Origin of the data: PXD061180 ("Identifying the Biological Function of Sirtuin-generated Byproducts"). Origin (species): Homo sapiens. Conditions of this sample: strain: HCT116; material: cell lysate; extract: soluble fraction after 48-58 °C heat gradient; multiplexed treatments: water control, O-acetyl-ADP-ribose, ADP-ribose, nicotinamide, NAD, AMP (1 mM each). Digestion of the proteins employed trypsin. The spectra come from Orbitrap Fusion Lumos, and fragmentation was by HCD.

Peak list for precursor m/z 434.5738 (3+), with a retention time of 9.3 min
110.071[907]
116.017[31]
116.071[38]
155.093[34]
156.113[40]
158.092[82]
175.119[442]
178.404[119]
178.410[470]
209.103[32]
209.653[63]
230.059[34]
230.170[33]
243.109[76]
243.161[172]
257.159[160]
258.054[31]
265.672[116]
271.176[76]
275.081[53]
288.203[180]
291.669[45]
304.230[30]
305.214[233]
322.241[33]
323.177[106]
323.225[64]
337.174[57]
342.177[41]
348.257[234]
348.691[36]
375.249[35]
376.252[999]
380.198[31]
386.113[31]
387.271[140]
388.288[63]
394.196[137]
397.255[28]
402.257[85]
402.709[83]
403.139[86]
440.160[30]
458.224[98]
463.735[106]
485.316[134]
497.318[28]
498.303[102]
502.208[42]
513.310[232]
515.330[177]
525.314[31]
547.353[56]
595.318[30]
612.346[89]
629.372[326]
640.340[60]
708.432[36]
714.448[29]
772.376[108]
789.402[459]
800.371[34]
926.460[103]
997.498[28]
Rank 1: (tmtpro)-AHC(cam)NQVIR, probability 0.99
PTMs: a TMTpro tag on the N-terminus and carbamidomethylation on C3
Formula: C48[13C]7H93N17[15N]2O15S
Precursor error: +0.1 ppm
Source protein: PDZ and LIM domain protein 5 (PDLIM5, Q96HC4)
Protein positions: 421-428
Taxon: Homo sapiens
Measured neutral mass: 1300.700 Da
Peaks accounted for:
- 175.119: y1
- 288.203: y2
- 387.271: y3
- 515.330: y4
- 629.372: y5
- 789.402: y6
- 926.460: y7
- 463.735: y7^2+
- 376.252: b1
- 513.310: b2
- 257.159: b2^2+
- 337.174: b3^2+
- 394.196: b4^2+
- 458.224: b5^2+
- 158.092: y1-NH3
- 271.176: y2-NH3
- 497.318: y4-H2O
- 498.303: y4-NH3
- 612.346: y5-NH3
- 772.376: y6-NH3
- 348.257: a1
- 485.316: a2
- 243.109: internal NQ
- 275.081: internal C(cam)N
- 342.177: internal NQV
- 403.139: internal C(cam)NQ
- 502.208: internal C(cam)NQV
- 110.071: imm H
- 305.214: whole tag